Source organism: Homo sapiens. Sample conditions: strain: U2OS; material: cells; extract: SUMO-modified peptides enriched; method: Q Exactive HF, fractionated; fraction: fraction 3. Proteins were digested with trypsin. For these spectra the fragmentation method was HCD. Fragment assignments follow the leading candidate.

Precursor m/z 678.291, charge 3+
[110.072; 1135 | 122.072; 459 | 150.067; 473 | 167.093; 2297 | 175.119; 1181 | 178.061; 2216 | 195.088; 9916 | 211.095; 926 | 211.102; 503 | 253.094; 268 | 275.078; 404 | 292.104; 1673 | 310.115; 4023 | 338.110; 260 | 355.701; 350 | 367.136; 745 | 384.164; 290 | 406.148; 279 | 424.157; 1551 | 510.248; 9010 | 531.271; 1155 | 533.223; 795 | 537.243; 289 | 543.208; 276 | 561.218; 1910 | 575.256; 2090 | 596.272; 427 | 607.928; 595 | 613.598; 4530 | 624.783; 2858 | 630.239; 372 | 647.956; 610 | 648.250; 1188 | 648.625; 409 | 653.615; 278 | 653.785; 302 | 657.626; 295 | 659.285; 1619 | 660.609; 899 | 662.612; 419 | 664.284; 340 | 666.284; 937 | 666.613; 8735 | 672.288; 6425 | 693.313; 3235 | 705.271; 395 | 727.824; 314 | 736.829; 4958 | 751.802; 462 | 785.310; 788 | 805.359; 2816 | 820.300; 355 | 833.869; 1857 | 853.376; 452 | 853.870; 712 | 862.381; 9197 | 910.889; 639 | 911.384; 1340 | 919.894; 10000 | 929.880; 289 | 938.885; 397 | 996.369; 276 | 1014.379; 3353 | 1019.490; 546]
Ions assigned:
m/z 175.12: y1
m/z 531.27: y4
m/z 1019.49: y8
m/z 510.25: y8²⁺
m/z 596.27: y10²⁺
m/z 624.78: y11²⁺
m/z 693.31: y12²⁺
m/z 736.83: y13²⁺
m/z 805.36: y14²⁺
m/z 833.87: y15²⁺
m/z 862.38: y16²⁺
m/z 575.26: y16³⁺
m/z 919.89: y17²⁺
m/z 613.60: y17³⁺
m/z 659.29: y18³⁺
m/z 195.09: b2
m/z 310.12: b3
m/z 367.14: b4
m/z 424.16: b5
m/z 561.22: b6
m/z 648.25: b7
m/z 785.31: b8
m/z 1014.38: b11
m/z 751.80: b15²⁺
m/z 929.88: b18²⁺
m/z 727.82: y13-H2O²⁺
m/z 853.38: y16-H2O²⁺
m/z 853.87: y16-NH3²⁺
m/z 910.89: y17-H2O²⁺
m/z 911.38: y17-NH3²⁺
m/z 292.10: b3-H2O
m/z 406.15: b5-H2O
m/z 543.21: b6-H2O
m/z 630.24: b7-H2O
m/z 996.37: b11-H2O
m/z 167.09: a2
m/z 533.22: a6
m/z 672.29: prec-H2O³⁺
m/z 253.09: internal HD
m/z 110.07: Imm-H
Rank 1: GHDGGHSHGGDMSNRPVC(cam)R - very strong
Molecular formula: C78H121N33O28S2; Theoretical neutral mass: 2031.8500 Da; Precursor neutral mass: 2031.851 Da